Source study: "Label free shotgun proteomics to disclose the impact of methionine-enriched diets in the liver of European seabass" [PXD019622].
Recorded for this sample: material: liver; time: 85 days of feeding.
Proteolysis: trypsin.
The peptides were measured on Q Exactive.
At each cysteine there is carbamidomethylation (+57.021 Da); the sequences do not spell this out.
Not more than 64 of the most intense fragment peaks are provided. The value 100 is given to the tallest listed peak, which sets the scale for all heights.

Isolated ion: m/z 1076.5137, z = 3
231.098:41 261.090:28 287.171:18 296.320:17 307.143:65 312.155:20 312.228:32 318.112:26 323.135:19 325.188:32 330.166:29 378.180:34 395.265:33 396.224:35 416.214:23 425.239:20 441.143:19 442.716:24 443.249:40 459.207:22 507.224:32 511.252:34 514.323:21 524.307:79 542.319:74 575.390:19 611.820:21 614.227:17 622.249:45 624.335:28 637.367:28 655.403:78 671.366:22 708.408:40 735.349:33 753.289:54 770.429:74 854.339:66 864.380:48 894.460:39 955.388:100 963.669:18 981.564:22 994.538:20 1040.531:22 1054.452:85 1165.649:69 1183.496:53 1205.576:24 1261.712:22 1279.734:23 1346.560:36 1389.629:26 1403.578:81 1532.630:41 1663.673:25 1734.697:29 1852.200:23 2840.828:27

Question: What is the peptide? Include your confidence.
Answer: VIVTEIDPINALQAAM[Oxidation]EGYEVTTMDEACK (almost certain)

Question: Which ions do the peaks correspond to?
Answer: 955.388 y8, 1054.452 y9, 1403.578 y12, 524.307 b5-H2O, 655.403 b6, 770.429 b7, 542.319 b5, 1165.649 b11, 854.339 y7, 307.143 y2, 753.289 y6, 1183.496 y10, 622.249 y5, 1532.630 y13, 231.098 int. TE, 443.249 int. IVTE, 1346.560 y11, 396.224 int. PINA, 378.180 y3, 395.265 b4-H2O, 507.224 y4, 312.228 b3, 325.188 int. PIN, 330.166 int. VTE, 637.367 int. PINALQ, 1261.712 b12-NH3, 459.207 int. TEID, 514.323 a5, 312.155 int. VTE-H2O

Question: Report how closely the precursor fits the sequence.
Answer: Calculated m/z: 1076.5101; error: +3.4 ppm.

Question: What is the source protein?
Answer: adenosylhomocysteinase (ahcy, A0A8C4ESD6), residues 247 to 275.

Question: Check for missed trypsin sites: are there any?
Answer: Missed cleavages: none.

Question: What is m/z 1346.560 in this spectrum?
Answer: The m/z 1346.560 peak is y11, meaning the last 11 residues (YEVTTMDEACK), charge 1+.